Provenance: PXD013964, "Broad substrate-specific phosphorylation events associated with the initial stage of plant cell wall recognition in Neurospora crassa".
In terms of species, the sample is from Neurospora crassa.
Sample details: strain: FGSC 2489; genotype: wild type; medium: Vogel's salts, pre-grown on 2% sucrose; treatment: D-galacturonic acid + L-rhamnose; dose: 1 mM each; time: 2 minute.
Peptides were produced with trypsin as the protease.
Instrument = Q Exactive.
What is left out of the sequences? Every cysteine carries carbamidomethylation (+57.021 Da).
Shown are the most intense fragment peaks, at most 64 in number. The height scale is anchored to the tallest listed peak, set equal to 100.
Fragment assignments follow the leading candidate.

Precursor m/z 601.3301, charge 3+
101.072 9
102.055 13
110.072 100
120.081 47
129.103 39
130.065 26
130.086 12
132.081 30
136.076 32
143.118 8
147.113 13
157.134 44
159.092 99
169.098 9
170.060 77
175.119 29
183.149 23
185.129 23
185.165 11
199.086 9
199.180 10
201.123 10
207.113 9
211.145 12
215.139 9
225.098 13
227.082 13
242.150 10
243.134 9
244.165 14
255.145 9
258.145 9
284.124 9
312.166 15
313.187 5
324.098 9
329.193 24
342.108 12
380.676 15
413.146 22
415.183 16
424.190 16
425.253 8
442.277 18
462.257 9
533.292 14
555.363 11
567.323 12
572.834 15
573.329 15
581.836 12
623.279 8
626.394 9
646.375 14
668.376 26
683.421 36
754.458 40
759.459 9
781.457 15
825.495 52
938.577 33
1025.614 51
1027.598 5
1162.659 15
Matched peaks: 110.072 = immonium H | 157.134 = int. LA-CO | 159.092 = immonium W | 169.098 = int. AP | 175.119 = y1 | 183.149 = int. PI-CO | 185.129 = int. LA | 201.123 = int. SL | 211.145 = int. PI | 225.098 = int. HS | 242.150 = int. GAL | 255.145 = y2-NH3 | 284.124 = int. DAP | 312.166 = y3-NH3 | 313.187 = int. LAAG | 329.193 = y3 | 425.253 = y4-NH3 | 442.277 = y4 | 555.363 = y5 | 572.834 = y12-H2O^2 | 573.329 = y12-NH3^2 | 581.836 = y12^2 | 626.394 = y6 | 683.421 = y7 | 754.458 = y8 | 825.495 = y9 | 938.577 = y10 | 1025.614 = y11 | 1162.659 = y12
Ranked matches:
1. WGDAPIHSLAAGALLGPR, near certain, 99%
Calculated mass: 1800.9635 Da
Error: +2.8 ppm
Matched intensity: 55%
Bond coverage: 11 of 17
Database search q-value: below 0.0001
From protein: Alpha-1,2-mannosyltransferase Kre5 (NCU05680, Q7SAY4)
Residues: 391-408
Protein's organism: Neurospora crassa
Observed mass: 1800.968 Da
Order not fixed by the main ion series: W1-I6, G16-P17